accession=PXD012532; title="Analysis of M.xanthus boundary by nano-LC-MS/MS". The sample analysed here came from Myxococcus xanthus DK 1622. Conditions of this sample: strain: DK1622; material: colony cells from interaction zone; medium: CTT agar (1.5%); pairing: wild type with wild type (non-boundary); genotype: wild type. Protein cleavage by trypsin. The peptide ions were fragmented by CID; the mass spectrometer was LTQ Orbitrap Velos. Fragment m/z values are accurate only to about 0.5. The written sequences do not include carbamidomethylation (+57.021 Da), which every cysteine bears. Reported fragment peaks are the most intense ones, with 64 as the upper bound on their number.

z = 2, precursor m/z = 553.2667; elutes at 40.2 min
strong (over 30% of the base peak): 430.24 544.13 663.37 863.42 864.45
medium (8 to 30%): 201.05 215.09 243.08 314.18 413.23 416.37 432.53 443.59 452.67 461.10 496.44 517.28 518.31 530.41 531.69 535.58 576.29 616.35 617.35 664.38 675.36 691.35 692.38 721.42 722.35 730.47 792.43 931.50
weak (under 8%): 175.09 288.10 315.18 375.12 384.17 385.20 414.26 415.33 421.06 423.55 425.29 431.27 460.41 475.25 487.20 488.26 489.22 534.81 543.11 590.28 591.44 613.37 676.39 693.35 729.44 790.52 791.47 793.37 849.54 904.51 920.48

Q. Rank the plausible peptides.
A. LEAESCQIR (almost certain, 99%)

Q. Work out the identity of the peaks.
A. 175.09: y1+; 215.09: a2+; 243.08: b2+; 288.10: y2+; 314.18: b3+; 416.37: y3+; 425.29: b4-H2O+; 432.53: y7++; 530.41: b5+; 544.13: prec-H2O++; 576.29: y4+; 663.37: y5+; 664.38: y5+ isotope; 792.43: y6+; 793.37: y6+ isotope; 863.42: y7+; 864.45: y7+ isotope; 931.50: b8+

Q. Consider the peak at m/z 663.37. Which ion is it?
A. Ion y5+ is the peak at m/z 663.37: the last 5 residues (SCQIR), charge 1+.

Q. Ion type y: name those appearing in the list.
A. y1, y2, y3, y4, y5, y6 and y7.

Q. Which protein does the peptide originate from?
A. HAD superfamily (Subfamily IG) hydrolase, 5'-nucleotidase (MXAN_7091, Q1CWL9), residues 363 to 371.

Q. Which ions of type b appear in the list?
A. b2, b3, b5 and b8.